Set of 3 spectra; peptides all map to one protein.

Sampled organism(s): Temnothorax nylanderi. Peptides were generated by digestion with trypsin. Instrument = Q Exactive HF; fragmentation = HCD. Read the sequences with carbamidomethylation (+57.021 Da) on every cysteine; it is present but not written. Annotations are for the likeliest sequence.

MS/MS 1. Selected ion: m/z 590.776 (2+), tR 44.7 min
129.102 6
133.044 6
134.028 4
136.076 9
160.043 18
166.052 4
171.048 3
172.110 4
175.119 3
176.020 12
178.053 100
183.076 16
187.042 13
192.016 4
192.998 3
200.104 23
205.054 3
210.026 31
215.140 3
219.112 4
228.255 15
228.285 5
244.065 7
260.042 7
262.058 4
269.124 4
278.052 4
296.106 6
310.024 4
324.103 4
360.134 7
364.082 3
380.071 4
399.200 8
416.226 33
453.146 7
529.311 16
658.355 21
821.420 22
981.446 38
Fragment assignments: 175.119 (y1); 416.226 (y4); 529.311 (y5); 658.355 (y6); 821.420 (y7); 981.446 (y8); 200.104 (b2); 360.134 (b3); 399.200 (y4-NH3); 183.076 (b2-NH3); 172.110 (a2); 296.106 (internal CY-CO); 324.103 (internal CY); 453.146 (internal CYE); 133.044 (immonium C(cam)); 136.076 (immonium Y)
Peptide: AQCYELPSGR
Chance of being right: 0.99
Other possibilities: none

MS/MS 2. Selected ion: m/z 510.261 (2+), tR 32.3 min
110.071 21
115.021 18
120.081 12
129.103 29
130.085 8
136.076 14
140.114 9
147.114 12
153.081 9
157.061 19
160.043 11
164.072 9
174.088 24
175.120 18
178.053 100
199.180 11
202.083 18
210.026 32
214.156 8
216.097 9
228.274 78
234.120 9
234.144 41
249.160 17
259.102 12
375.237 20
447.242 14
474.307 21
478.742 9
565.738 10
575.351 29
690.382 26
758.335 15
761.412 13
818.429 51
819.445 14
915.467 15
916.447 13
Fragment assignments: 175.120 (y1); 375.237 (y3); 474.307 (y4); 575.351 (y5); 690.382 (y6); 761.412 (y7); 818.429 (y8); 202.083 (b2); 259.102 (b3); 174.088 (a2); 216.097 (internal SGA)
Peptide: NSGADTVSIR
Chance of being right: 0.99
Other possibilities: none

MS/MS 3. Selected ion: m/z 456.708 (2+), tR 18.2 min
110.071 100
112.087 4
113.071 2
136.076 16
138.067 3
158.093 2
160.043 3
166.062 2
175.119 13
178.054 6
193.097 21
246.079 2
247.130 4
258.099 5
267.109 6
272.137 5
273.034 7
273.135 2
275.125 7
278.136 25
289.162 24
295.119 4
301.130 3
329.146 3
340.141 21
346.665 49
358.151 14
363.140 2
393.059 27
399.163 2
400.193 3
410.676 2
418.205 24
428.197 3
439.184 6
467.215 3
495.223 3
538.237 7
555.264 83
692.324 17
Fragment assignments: 175.119 (y1); 289.162 (y2); 418.205 (y3); 555.264 (y4); 278.136 (y4^2); 692.324 (y5); 346.665 (y5^2); 428.197 (y6^2); 358.151 (b3); 158.093 (y1-NH3); 272.137 (y2-NH3); 400.193 (y3-H2O); 538.237 (y4-NH3); 340.141 (b3-H2O); 193.097 (a2); 247.130 (internal HH-CO); 267.109 (internal HE); 273.135 (internal YH-CO); 275.125 (internal HH); 301.130 (internal YH); 110.071 (immonium H); 112.087 (immonium R-NH3); 136.076 (immonium Y)
Peptide: GYHHENR
Chance of being right: 0.99
Other possibilities: none

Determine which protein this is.
Vitellogenin (DBV15_01195, A0A4S2JB42, Temnothorax longispinosus).